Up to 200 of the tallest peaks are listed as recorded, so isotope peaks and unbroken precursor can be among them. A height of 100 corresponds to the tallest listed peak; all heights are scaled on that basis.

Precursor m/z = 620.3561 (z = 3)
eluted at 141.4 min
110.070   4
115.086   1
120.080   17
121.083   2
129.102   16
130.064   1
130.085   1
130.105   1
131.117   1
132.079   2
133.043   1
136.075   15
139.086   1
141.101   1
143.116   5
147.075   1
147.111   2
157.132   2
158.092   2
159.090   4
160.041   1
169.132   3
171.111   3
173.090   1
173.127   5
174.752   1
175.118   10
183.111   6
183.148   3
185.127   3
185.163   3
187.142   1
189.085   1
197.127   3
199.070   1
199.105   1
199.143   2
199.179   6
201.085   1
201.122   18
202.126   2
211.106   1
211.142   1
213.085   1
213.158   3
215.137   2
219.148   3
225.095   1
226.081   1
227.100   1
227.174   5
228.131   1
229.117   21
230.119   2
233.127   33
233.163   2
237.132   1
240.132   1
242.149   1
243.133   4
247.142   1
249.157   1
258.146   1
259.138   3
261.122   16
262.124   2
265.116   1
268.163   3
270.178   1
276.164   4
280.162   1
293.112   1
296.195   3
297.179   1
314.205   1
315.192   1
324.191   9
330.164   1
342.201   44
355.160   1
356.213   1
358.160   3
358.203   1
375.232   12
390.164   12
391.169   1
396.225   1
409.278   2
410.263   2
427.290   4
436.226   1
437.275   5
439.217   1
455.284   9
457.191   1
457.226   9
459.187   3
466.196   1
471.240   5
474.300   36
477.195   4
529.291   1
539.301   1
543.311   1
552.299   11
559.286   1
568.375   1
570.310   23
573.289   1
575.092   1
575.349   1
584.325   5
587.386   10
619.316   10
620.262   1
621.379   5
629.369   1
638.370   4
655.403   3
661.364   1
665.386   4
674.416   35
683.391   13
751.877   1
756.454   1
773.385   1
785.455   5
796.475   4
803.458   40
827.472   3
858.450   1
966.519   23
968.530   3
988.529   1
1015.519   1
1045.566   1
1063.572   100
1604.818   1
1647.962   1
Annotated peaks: 175.118 is y1; 276.164 is y2; 375.232 is y3; 474.300 is y4; 587.386 is y5; 674.416 is y6; 803.458 is y7; 966.519 is y8; 1063.572 is y9; 229.117 is b2; 342.201 is b3; 455.284 is b4; 570.310 is b5; 683.391 is b6; 796.475 is b7; 158.092 is y1-NH3; 259.138 is y2-NH3; 358.203 is y3-NH3; 1045.566 is y9-H2O; 211.106 is b2-H2O; 324.191 is b3-H2O; 437.275 is b4-H2O; 552.299 is b5-H2O; 665.386 is b6-H2O; 201.122 is a2; 314.205 is a3; 427.290 is a4; 655.403 is a6; 183.148 is internal-IP-CO; 185.163 is internal-VI-CO; 199.143 is internal-VV; 199.179 is internal-IL-CO; 211.142 is internal-IP; 213.158 is internal-VI; 227.174 is internal-IL; 233.127 is internal-PY-CO; 261.122 is internal-PY; 265.116 is internal-YE-CO; 293.112 is internal-YE; 330.164 is internal-ESI; 390.164 is internal-PYE; 477.195 is internal-PYES; 136.075 is imm Y; 202.126 is a2 iso1; 230.119 is b2 iso1; 262.124 is internal-PY iso1; 391.169 is internal-PYE iso1
Proposed peptides:
  EVILDLIPYESIVVTR (0.99)
Modified residues: none | Formula: C86H143N19O26 | Mass error: +0.7 ppm | Explained intensity: 73% | Bonds covered: 14 of 15 | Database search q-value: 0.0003 | Protein match: Sulfhydryl oxidase 2 (QSOX2, Q6ZRP7) | Protein's organism: Homo sapiens

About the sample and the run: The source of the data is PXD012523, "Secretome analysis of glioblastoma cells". The sample was sourced from Homo sapiens. Experimental condition: strain: LN308 glioblastoma cell line; material: conditioned medium (secretome); medium: serum-free DMEM; extract: ethanol-precipitated proteins, tryptic digest. Digestion was done with trypsin. Spectra were acquired on Q Exactive.